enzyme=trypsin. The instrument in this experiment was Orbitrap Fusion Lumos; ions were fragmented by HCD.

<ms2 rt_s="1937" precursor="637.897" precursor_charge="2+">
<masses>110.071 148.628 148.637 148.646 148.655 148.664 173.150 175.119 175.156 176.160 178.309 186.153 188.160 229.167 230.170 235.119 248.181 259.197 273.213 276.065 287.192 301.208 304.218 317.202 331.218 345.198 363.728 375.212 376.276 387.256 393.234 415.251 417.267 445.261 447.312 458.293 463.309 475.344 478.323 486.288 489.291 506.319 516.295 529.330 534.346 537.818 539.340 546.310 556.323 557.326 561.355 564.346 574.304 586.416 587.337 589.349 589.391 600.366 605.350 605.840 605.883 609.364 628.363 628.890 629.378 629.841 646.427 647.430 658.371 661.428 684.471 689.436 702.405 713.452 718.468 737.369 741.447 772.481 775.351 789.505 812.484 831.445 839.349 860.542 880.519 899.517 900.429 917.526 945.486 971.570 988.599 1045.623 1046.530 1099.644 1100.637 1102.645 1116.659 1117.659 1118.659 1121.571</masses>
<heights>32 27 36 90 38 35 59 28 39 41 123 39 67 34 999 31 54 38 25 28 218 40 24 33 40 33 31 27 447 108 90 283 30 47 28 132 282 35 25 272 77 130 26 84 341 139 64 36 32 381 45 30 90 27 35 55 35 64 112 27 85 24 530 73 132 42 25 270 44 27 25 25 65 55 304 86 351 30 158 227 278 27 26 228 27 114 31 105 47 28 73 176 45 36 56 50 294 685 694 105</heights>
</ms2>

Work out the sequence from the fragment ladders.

The 2+ precursor at m/z 637.897 corresponds to a neutral mass of 1273.779 Da.

y-ion ladder, read starting at the C-terminus, from H2O plus a proton (19.018):
y1 376.276: +357.258 = K(+229.16)
y2 463.309: +87.033 = S
y3 534.346: +71.037 = A
y4 647.430: +113.084 = L/I
y5 718.468: +71.038 = A
y6 789.505: +71.037 = A
y7 860.542: +71.037 = A
y8 988.599: +128.057 = Q
From: last y ion; to: whole peptide (MH+); difference: 286.19 = G with the terminal +229.16

In the b series, reading runs from the N-terminus and begins at a proton (1.007):
b1 287.192: +286.185 = G with the terminal +229.16
b2 415.251: +128.059 = Q
b3 486.288: +71.037 = A
b4 557.326: +71.038 = A
b5 628.363: +71.037 = A
b6 741.447: +113.084 = L/I
b7 812.484: +71.037 = A
b8 899.517: +87.033 = S
The last b ion falls 357.26 short of MH+ minus water, which corresponds to K(+229.16)

Calculated mass 1273.776 Da; matched peptide [TMT6plex]-GQAAALASK[TMT6plex]. The mass differences alone cannot distinguish L from I.

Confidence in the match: almost certain
Assigned peaks: 230.170 (whole tag); 259.197 (a1); 287.192 (b1); 376.276 (y1); 387.256 (a2); 415.251 (b2); 458.293 (a3); 463.309 (y2); 486.288 (b3); 529.330 (a4); 534.346 (y3); 557.326 (b4); 600.366 (a5); 628.363 (b5); 628.890 (prec-H2O++); 629.378 (prec-NH3++); 647.430 (y4); 713.452 (a6); 718.468 (y5); 741.447 (b6); 772.481 (y6-NH3); 789.505 (y6); 812.484 (b7); 860.542 (y7); 899.517 (b8); 971.570 (y8-NH3); 988.599 (y8)